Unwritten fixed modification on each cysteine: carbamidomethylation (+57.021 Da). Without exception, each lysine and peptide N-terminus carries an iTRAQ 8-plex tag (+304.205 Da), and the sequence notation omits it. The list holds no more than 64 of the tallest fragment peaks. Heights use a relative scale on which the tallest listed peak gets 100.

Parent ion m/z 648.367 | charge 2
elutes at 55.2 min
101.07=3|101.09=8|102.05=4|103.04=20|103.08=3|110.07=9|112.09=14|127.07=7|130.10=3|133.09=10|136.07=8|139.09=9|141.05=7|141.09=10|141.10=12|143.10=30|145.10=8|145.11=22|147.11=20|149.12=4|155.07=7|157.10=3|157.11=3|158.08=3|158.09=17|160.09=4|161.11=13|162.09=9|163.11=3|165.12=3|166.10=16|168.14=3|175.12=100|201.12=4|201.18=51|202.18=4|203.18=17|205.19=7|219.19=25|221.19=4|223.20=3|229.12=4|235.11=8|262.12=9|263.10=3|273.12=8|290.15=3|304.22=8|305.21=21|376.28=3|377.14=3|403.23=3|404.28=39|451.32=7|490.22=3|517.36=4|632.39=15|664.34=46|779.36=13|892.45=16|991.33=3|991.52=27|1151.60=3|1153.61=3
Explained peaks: 175.12 [y1 +R], 290.15 [y2 +D], 403.23 [y3 +L], 664.34 [y5 +FN], 779.36 [y6 +D], 892.45 [y7 +I], 404.28 [b1 +V], 517.36 [b2 +I], 632.39 [b3 +D], 157.11 [y1-H2O], 158.09 [y1-NH3], 273.12 [y2-NH3], 376.28 [a1], 377.14 [int DFN], 112.09 [immonium R-NH3]
Assignment: VIDFNLDR (very strong)
Explained intensity: 38%
Cleavages seen: 6 of 7
From protein: Protein disulfide-isomerase (Pdi, P54399)
Location: 453-460
Protein's organism: Drosophila melanogaster
Neutral mass: 1294.719 Da

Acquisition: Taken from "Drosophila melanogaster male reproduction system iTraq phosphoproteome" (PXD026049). The sample under study is from Drosophila melanogaster. Conditions of this sample: material: male reproductive system (testis, accessory gland, ejaculatory duct, ejaculatory bulb); extract: TiO2 phosphopeptide enrichment; mixed conditions: Wolbachia wMel-infected and uninfected males, 3 replicates each. Protease for the digest: trypsin. Fragmentation was carried out by HCD, with Q Exactive HF as the instrument.